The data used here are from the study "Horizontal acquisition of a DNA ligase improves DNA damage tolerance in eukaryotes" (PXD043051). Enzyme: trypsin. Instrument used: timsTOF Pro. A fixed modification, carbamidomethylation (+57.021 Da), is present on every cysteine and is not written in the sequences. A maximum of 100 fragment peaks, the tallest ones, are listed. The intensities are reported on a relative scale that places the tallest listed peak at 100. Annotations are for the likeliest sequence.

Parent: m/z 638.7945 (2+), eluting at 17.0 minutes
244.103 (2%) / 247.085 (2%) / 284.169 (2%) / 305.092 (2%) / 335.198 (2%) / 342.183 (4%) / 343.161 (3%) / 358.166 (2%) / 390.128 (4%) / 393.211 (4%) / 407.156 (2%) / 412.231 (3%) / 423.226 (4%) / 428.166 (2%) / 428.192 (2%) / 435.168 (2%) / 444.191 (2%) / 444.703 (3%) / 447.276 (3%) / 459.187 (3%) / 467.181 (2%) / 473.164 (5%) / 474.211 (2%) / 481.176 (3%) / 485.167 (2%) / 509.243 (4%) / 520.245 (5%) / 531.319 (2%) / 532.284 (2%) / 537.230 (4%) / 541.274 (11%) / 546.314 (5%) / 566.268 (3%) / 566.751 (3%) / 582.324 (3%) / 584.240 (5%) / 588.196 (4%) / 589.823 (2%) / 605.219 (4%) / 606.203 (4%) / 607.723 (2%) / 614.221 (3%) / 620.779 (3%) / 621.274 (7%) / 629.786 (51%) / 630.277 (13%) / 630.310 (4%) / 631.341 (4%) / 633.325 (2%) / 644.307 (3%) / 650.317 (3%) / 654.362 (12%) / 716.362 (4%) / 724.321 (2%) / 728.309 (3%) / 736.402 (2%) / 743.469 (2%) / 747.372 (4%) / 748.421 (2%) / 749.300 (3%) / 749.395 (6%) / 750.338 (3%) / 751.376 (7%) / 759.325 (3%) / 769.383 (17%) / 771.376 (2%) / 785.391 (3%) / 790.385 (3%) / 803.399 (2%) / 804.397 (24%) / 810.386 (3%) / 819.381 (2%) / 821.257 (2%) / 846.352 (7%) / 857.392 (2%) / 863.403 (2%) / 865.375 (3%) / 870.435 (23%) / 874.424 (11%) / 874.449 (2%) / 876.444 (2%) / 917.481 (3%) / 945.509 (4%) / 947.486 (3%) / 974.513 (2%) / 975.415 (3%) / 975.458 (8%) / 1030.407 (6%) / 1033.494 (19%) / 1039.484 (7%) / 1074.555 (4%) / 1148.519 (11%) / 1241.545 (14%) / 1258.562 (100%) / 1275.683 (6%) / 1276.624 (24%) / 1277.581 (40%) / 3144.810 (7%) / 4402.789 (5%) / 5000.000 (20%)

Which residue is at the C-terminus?
Lysine (K).

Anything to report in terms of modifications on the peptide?
None.

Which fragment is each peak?
y2 = 284.169 | y3 = 412.231 | y4 = 541.274 | y5 = 654.362 | y6 = 769.383 | y7 = 870.435 | y8 = 1033.494 | y9 = 1148.519 | b3 = 407.156 | y6-18 = 751.376 | b3-17 = 390.128 | b5-18 = 605.219 | b5-17 = 606.203 | b8-18 = 975.415 | p-18(2+) = 629.786 | p-17(2+) = 630.277

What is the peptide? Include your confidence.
{"QDYTDIEQHK": 0.99}